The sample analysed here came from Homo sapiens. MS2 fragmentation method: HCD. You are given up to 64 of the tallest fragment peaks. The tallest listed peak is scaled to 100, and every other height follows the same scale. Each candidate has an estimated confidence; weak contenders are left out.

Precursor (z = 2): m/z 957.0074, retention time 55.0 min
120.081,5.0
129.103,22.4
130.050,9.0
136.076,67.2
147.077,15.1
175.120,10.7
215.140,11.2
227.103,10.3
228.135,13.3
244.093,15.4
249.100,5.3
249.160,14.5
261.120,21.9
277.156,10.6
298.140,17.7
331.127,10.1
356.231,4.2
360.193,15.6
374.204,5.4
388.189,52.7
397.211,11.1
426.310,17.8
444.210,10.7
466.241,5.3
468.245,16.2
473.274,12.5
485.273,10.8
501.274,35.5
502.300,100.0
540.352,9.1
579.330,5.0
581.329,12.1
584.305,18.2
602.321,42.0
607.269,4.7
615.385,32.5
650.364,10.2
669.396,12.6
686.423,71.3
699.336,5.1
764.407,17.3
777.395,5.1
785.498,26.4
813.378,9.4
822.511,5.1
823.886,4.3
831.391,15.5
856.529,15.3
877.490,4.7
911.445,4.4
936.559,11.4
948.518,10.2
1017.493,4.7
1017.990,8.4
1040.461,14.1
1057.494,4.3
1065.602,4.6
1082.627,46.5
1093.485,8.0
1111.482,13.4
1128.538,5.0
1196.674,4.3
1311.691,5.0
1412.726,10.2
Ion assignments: 130.050 y1-NH3; 136.076 Imm-Y; 147.077 y1; 215.140 int. LT; 227.103 int. PE; 228.135 int. LN; 244.093 y2-NH3; 249.160 int. IY-CO; 261.120 y2; 277.156 int. IY; 298.140 int. PEA; 331.127 int. TDN; 356.231 int. KLN; 360.193 a3; 374.204 y3; 388.189 b3; 397.211 int. PEAV; 426.310 int. AIKL; 444.210 int. LTDN; 468.245 int. PEAVA; 485.273 y4-NH3; 501.274 b4; 502.300 y4; 581.329 int. PEAVAI; 584.305 b5-H2O; 602.321 b5; 615.385 y5; 669.396 y6-NH3; 686.423 y6; 699.336 b6-H2O; 785.498 y7; 813.378 b7-H2O; 831.391 b7; 856.529 y8; 1040.461 b9-NH3; 1057.494 b9; 1065.602 y10-NH3; 1082.627 y10; 1196.674 y11; 1311.691 y12
Peptide candidates: {"(-17.03)-QIYLTDNPEAVAIKLNQ": "99%"}
Chemical formula: C86H137N21O28
Calculated monoisotopic mass: 1911.9942 Da
Mass error: +3.2 ppm
Backbone bonds with an ion: 13 of 16
Organism: Homo sapiens